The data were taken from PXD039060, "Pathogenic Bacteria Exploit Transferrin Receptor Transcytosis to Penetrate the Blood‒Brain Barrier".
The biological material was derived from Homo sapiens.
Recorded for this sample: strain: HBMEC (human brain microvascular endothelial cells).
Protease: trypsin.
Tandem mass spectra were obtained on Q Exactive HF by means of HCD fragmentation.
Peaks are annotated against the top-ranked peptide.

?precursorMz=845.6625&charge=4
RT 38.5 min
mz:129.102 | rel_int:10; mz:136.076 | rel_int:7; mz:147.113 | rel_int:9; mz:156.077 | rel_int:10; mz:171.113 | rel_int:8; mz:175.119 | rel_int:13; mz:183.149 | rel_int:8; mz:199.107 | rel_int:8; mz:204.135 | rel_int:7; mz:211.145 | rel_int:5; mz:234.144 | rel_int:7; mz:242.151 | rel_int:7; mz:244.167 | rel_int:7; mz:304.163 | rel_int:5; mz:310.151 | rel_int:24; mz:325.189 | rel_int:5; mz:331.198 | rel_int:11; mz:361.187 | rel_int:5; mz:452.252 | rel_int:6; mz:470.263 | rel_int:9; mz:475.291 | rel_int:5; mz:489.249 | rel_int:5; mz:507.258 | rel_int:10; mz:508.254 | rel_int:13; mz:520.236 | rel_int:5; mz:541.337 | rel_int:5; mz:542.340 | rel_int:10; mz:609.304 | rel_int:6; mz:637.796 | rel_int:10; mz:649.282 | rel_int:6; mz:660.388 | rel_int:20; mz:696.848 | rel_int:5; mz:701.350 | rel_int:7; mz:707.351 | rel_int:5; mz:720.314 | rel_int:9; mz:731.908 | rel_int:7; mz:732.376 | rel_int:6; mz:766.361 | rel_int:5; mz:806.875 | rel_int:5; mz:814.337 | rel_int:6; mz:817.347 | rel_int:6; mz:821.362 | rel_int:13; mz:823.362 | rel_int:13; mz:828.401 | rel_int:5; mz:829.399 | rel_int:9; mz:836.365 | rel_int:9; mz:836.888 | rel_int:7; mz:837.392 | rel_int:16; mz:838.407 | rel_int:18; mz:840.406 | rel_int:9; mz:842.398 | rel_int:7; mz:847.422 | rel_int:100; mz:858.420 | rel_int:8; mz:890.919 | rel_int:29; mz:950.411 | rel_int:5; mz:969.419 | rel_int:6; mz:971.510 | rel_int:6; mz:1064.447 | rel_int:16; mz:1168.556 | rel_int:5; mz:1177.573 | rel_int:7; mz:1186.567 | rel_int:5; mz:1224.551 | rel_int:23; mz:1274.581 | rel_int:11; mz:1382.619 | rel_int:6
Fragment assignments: 175.119 -> y1+, 325.189 -> int. PLN, 507.258 -> int. PPPSQ, 520.236 -> y4+, 637.796 -> y11++, 649.282 -> y5+, 720.314 -> y6+, 821.362 -> y7+, 840.406 -> b9-H2O+, 842.398 -> y15++, 858.420 -> b9+, 890.919 -> y16++, 950.411 -> y8+, 971.510 -> b10+, 1064.447 -> y9+, 1274.581 -> y11+
Best candidate: APVSSTESVIQSNTPTPPPSQPLNETAEEESR 90%
Modifications: none
Formula: C141H227N39O57
Error: +4.3 ppm
Explained intensity: 24%
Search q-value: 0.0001
Protein's organism: Homo sapiens